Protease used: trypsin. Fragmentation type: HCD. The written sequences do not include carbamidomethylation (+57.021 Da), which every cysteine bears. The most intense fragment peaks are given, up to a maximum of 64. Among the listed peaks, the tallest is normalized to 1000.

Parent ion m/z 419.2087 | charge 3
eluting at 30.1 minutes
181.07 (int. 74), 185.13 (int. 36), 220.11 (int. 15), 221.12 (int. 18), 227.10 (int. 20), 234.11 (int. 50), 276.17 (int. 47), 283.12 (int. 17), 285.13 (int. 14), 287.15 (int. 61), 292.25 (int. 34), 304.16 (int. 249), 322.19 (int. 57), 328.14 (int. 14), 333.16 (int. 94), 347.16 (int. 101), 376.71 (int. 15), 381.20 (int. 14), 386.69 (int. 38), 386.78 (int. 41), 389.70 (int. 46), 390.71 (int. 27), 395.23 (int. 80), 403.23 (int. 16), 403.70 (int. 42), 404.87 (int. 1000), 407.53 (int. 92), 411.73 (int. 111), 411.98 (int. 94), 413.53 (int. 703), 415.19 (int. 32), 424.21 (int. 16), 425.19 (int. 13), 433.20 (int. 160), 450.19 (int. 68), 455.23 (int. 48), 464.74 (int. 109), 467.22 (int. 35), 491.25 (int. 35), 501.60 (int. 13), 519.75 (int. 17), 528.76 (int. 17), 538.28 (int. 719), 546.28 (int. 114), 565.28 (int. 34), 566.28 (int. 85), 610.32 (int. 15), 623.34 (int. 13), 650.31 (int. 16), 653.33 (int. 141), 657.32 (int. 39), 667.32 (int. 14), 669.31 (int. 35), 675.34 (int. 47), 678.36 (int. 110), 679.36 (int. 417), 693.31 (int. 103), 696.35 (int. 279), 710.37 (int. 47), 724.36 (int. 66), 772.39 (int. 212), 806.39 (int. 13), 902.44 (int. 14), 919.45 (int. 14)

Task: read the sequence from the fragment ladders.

For precursor m/z 419.2087 and charge 3+: neutral mass 1254.604 Da.

Here is the y series, read from the C-terminus and starting from water plus a proton (19.018):
y2 304.16: +285.14 = perhaps E + R, or V + W (order unknown)
y3 433.20: +129.04 = E
y4 546.28: +113.08 = L/I
y5 675.34: +129.06 = E
y6 772.39: +97.05 = P
The gap from the last y ion to the whole peptide (MH+) is 483.22, which corresponds to residues left unassigned

The b ions, taken from the N-terminus, build up from a proton (1.007):
b1 181.07: +180.06 = H with the terminal +43.01
b2 328.14: +147.07 = F

From b 328.14, y 772.39 and the neutral mass: 156.09 = R

From these steps alone: [Carbamyl]-HFRPELE[285.14]. Any L could be I.

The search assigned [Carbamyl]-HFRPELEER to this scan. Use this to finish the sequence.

Gap 285.14 -> ER (285.144)
Peptide mass: 1254.611 Da (calculated).

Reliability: 0.99
Explained peaks: 304.16 [y2] | 433.20 [y3] | 546.28 [y4] | 675.34 [y5] | 772.39 [y6] | 386.69 [y6++] | 464.74 [y7++] | 538.28 [y8++] | 181.07 [b1] | 328.14 [b2] | 415.19 [y3-H2O] | 657.32 [y5-H2O] | 467.22 [b3-NH3] | 234.11 [b3-NH3++] | 693.31 [b5-NH3] | 347.16 [b5-NH3++] | 806.39 [b6-NH3] | 403.70 [b6-NH3++] | 413.53 [p-NH3+++] | 227.10 [int(PE)]